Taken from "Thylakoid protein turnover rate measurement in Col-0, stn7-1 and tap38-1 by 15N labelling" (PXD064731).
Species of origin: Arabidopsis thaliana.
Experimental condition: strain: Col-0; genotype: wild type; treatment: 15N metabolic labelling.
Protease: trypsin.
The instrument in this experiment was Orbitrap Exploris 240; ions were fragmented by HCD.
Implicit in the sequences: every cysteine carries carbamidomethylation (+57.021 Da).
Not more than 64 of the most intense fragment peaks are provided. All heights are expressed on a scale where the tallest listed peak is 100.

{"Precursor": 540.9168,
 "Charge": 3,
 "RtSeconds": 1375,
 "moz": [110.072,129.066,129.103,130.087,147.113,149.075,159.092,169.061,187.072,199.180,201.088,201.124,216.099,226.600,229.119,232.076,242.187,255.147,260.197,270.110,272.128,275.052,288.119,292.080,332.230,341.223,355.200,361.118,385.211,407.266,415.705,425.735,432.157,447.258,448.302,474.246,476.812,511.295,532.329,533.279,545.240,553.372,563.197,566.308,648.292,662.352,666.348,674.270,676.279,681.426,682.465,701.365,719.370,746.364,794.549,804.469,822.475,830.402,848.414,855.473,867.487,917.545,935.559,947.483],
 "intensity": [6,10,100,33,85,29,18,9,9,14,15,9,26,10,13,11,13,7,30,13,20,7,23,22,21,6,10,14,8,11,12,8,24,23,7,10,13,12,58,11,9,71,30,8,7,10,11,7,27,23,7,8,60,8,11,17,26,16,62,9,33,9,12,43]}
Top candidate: M[+15.9949]CAEAIVEGSQN[-17.0265]GKK
Match confidence: 0.30
Next best: EAQAQMNEELSGWK (prob. 0.30); M[+15.9949]CAEAIVEGSQ[-17.0265]NGKK (prob. 0.10)
Interpreted peaks for the first candidate:
- 129.103: y1-H2O
- 130.087: y1-NH3
- 147.113: y1
- 332.230: y3
- 415.705: y8 2+
- 674.270: b6-H2O
- 701.365: y7
- 830.402: y8